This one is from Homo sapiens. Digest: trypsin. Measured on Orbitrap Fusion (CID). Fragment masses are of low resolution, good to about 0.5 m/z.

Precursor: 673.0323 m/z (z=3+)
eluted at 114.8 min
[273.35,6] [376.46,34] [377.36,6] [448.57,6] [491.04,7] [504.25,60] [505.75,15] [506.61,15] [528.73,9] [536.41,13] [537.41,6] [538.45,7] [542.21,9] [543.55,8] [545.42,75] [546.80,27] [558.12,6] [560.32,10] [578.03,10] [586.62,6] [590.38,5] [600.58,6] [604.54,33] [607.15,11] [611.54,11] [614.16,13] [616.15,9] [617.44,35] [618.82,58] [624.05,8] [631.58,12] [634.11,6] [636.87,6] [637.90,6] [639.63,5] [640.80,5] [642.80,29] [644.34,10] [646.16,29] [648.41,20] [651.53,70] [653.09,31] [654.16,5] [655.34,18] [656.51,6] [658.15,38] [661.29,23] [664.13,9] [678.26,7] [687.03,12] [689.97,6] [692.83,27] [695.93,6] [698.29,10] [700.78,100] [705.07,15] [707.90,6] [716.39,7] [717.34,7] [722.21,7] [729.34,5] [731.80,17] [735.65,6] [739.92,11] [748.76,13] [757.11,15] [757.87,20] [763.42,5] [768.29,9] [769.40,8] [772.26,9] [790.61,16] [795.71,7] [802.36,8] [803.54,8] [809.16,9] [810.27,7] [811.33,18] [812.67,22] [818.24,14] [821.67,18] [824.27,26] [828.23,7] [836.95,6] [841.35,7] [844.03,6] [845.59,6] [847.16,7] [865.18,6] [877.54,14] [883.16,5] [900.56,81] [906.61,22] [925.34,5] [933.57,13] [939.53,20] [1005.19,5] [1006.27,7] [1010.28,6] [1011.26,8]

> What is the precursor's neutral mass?
Multiplying (m/z − 1.00728) by 3 gives a neutral mass of 2016.075 Da.

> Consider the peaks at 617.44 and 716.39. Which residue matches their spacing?
The match is valine (V): gap 98.95, residue mass 99.07.

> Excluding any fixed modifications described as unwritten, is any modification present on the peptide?
Yes, it has a TMT 6/10/11-plex tag on the N-terminus, oxidation on M9 and a TMT 6/10/11-plex tag on K13.

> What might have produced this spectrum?
(tmt)-FASYINNDM(ox)VLQK(tmt) [confident]

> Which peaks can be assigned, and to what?
b10 2+ 700.78
b9 2+ 651.53
y2 504.25
y3 617.44
y1 376.46
y7 2+ 546.80
b12 2+ 821.67
b5 811.33
b8 2+ 578.03
b4 698.29
y4 716.39
b6 925.34